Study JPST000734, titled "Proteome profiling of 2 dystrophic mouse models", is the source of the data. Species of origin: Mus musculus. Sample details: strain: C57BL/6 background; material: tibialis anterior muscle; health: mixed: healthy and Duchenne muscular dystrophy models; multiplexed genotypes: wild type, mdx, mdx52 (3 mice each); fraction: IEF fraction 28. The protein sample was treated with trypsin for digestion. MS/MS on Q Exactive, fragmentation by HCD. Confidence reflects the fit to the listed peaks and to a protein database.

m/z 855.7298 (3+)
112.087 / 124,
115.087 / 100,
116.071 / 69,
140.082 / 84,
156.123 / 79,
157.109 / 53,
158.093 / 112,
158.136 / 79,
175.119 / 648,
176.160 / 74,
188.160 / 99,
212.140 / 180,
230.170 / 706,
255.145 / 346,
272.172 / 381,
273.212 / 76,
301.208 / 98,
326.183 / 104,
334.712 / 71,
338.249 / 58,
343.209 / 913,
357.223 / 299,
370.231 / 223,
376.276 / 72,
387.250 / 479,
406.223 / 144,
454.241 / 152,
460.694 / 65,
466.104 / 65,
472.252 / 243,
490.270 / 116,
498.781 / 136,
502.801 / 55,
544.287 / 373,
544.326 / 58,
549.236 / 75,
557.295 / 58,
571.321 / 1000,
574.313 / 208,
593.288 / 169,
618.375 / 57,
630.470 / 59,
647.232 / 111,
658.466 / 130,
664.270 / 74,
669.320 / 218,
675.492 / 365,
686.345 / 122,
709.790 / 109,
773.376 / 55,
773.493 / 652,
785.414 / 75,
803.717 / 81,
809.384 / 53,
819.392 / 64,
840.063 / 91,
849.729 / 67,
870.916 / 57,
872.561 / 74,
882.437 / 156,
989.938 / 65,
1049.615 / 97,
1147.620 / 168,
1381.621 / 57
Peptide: no peptide assigned
Precursor neutral mass: 2564.168 Da